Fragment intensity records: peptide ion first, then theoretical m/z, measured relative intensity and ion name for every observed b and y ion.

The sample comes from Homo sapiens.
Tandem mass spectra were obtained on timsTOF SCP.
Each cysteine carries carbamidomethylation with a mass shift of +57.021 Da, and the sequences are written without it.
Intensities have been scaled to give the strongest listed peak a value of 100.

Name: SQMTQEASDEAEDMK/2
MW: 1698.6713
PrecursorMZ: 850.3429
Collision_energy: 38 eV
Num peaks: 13
347.14 76 b3
393.18 71 y3
448.19 56 b4
522.22 80 y4
593.26 35 y5
722.30 100 y6
837.33 70 y7
863.36 52 b8
924.36 39 y8
995.40 54 y9
1124.44 75 y10
1353.55 31 y12
1422.53 47 b13

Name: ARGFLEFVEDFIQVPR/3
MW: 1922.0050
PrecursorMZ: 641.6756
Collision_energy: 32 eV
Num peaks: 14
272.17 60 y2
371.24 95 y3
411.22 100 b7++
432.24 28 b4
499.30 41 y4
545.32 55 b5
612.38 69 y5
674.36 69 b6
759.45 37 y6
821.43 58 b7
874.48 13 y7
920.50 51 b8
1003.52 58 y8
1164.57 54 b10

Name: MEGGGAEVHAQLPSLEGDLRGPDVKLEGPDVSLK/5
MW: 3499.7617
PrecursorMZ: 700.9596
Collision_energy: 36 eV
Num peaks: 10
318.11 40 b3
446.30 71 y4
543.31 73 y10++
592.85 100 y11++
632.23 36 b7
658.38 50 y6
715.40 38 y7
844.44 70 y8
919.50 59 y17++
957.53 31 y9